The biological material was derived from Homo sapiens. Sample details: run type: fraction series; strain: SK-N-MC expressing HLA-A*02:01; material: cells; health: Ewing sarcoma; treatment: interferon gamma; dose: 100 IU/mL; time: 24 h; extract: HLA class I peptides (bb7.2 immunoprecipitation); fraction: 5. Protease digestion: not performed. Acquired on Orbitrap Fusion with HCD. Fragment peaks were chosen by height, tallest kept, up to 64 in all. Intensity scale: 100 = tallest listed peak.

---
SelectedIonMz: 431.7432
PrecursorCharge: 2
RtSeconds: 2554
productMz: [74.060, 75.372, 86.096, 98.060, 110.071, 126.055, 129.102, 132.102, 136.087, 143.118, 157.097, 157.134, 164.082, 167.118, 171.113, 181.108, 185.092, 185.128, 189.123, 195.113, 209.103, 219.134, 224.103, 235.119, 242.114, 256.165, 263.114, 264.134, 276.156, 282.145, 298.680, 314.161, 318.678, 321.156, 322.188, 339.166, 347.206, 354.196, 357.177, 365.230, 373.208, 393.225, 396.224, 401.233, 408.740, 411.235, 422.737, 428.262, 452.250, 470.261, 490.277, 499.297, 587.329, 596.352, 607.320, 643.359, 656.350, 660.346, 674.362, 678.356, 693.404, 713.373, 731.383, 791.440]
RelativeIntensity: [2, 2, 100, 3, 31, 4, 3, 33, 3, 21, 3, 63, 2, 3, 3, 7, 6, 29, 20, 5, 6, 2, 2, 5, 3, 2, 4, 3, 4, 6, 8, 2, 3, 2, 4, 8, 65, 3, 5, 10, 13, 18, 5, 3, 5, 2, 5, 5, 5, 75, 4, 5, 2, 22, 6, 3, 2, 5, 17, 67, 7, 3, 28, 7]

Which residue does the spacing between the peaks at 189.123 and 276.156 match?
The spacing comes out at 87.033. That corresponds to serine (S), residue mass 87.032.

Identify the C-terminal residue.
L/I, leucine or isoleucine.

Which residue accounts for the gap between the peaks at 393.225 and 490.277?
The difference is 97.052, which corresponds to proline (P), residue mass 97.053.

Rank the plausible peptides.
ALAHPPSGL, confident

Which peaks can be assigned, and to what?
132.102 y_1, 189.123 y_2, 276.156 y_3, 373.208 y_4, 470.261 y_5, 607.320 y_6, 678.356 y_7, 791.440 y_8, 396.224 y_8++, 185.128 b_2, 256.165 b_3, 393.225 b_4, 490.277 b_5, 587.329 b_6, 674.362 b_7, 731.383 b_8, 171.113 y_2-H2O, 452.250 y_5-H2O, 660.346 y_7-H2O, 167.118 b_2-H2O, 656.350 b_7-H2O, 713.373 b_8-H2O, 157.134 a_2, 365.230 a_4, 422.737 precursor-H2O++, 157.097 PS-CO internal, 181.108 AH-CO internal, 185.092 PS internal, 195.113 PP internal, 209.103 AH internal, 224.103 PSG-H2O internal, 235.119 HP internal, 242.114 PSG internal, 264.134 PPS-H2O internal, 282.145 PPS internal, 322.188 LAH internal, 339.166 PPSG internal, 86.096 immonium L/I, 110.071 immonium H

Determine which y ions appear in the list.
y1, y2, y3, y4, y5, y6, y7 and y8.